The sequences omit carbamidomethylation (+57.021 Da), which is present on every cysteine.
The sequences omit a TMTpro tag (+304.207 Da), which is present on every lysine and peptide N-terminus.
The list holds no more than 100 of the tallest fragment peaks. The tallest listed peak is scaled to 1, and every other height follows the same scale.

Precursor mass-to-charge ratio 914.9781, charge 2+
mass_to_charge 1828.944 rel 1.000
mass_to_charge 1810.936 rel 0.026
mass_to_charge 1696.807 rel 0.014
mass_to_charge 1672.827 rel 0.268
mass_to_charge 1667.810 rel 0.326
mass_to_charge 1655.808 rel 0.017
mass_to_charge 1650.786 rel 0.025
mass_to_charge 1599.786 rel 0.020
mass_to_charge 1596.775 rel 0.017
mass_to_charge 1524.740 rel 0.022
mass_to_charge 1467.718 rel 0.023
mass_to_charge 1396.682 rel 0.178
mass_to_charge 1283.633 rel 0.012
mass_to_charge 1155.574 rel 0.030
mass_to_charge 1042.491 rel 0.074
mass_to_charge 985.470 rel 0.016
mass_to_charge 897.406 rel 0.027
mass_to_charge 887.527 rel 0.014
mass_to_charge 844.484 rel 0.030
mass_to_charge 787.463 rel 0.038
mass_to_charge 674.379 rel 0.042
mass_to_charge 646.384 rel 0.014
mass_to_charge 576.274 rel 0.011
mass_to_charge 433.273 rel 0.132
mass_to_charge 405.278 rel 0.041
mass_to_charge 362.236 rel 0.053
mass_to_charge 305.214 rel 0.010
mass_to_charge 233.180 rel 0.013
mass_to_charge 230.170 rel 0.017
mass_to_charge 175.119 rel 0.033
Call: GAP(ox)GAIGAP(ox)GPAGASGER, probability 35%
Precursor neutral mass: 1827.942 Da
Explained peaks: precursor at 1828.944, y16 at 1396.682, b2 at 433.273, y12 at 1042.491, b1 at 362.236, b5 at 674.379, a2 at 405.278, b6 at 787.463, y1 at 175.119, y13 at 1155.574, b7 at 844.484, y10-NH3 at 897.406, y17 at 1467.718, y11 at 985.470, a5 at 646.384, y15 at 1283.633, y6 at 576.274, tag ion at 305.214

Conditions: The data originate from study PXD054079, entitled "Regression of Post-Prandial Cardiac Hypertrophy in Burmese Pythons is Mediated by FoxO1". The analysed material came from Python bivittatus. Conditions of this sample: material: heart ventricle tissue; mixed: pooled feeding timepoints (TMT multiplex). The protease here was trypsin. The measurements were made on Q Exactive HF-X. Note that fragments of known charge are reported as if singly charged.